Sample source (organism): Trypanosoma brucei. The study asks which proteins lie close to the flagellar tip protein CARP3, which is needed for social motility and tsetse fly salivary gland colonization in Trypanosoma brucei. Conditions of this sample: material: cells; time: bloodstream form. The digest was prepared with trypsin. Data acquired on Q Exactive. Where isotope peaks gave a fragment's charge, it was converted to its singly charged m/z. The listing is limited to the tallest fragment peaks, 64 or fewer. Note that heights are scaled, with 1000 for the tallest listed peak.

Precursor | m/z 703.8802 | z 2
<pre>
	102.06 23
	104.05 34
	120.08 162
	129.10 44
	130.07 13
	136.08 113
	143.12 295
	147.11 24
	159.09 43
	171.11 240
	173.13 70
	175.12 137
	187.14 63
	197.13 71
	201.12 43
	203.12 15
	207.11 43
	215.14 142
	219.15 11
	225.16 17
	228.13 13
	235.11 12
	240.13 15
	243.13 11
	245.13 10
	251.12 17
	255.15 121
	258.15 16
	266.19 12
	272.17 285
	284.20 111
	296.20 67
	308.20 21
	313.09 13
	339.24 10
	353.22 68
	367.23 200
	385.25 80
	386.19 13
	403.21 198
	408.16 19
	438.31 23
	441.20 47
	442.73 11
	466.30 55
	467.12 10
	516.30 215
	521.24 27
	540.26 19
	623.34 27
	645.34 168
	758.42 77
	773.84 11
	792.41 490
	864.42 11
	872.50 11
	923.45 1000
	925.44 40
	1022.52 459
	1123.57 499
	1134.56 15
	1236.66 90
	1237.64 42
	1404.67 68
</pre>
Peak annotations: 175.12 [y1], 272.17 [y2], 403.21 [y3], 516.30 [y4], 645.34 [y5], 792.41 [y6], 923.45 [y7], 1022.52 [y8], 1123.57 [y9], 1236.66 [y10], 171.11 [b2], 284.20 [b3], 385.25 [b4], 255.15 [y2-NH3], 386.19 [y3-NH3], 266.19 [b3-H2O], 367.23 [b4-H2O], 466.30 [b5-H2O], 143.12 [a2], 173.13 [int(TV-CO)], 187.14 [int(LT-CO)], 197.13 [int(LT-H2O)], 201.12 [int(TV)], 215.14 [int(LT)], 243.13 [int(EL)], 408.16 [int(MFE)], 521.24 [int(MFEL)], 102.06 [E immonium], 104.05 [M immonium], 120.08 [F immonium]
Possible peptides:
1) GILTVMFELMPR: 99%
Theoretical neutral mass: 1405.7462 Da; Error: -0.2 ppm; Explained intensity: 84%; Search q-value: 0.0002; Source protein: Phosphoenolpyruvate carboxykinase (ATP), glycosomal (P13735); Protein positions: 187-198; Protein's organism: Trypanosoma brucei; Order not shown by the fragments: G1-I2